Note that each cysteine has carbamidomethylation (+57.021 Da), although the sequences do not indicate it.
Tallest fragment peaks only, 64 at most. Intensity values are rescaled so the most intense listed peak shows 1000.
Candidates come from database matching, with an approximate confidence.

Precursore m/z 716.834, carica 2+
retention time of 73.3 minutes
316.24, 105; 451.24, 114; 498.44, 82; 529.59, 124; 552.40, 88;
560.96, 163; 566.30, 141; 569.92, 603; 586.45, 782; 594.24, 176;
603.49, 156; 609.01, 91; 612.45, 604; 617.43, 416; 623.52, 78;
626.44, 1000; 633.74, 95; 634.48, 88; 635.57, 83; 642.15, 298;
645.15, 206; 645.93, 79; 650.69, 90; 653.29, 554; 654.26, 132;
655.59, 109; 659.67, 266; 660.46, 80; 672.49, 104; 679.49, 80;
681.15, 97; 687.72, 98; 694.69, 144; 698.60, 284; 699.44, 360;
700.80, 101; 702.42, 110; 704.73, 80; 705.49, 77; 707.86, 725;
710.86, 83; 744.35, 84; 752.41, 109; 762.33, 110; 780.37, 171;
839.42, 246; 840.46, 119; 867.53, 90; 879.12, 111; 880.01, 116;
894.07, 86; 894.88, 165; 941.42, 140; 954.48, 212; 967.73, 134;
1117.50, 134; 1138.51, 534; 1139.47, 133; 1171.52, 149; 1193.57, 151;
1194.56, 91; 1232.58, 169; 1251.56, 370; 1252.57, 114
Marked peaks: [(451.24, "y3"), (566.30, "y4"), (653.29, "y5"), (752.41, "y6"), (839.42, "y7"), (954.48, "y8"), (1117.50, "y9"), (1232.58, "y10"), (316.24, "b3"), (594.24, "b5"), (681.15, "b6"), (780.37, "b7"), (867.53, "b8"), (1138.51, "b10"), (569.92, "b10 2+"), (1251.56, "b11"), (626.44, "b11 2+"), (762.33, "b7-H2O"), (707.86, "precursor-H2O 2+"), (654.26, "y5 M+1"), (840.46, "y7 M+1"), (1139.47, "b10 M+1"), (1252.57, "b11 M+1")]
Possible peptides:
* SLDYDSVSDRIY (prob. 99%)
Elemental formula: C62H93N15O24; Theoretical neutral mass: 1431.6518 Da; Explained intensity: 48%; Cleavages seen: 10 of 11; Taxon: Homo sapiens

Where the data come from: The sample was sourced from Homo sapiens. Experimental condition: method: Orbitrap Fusion Lumos, chymotrypsin digest, CID. For digestion, chymotrypsin was used. Fragmentation used: CID. Expect fragment mass errors of up to 0.5 m/z.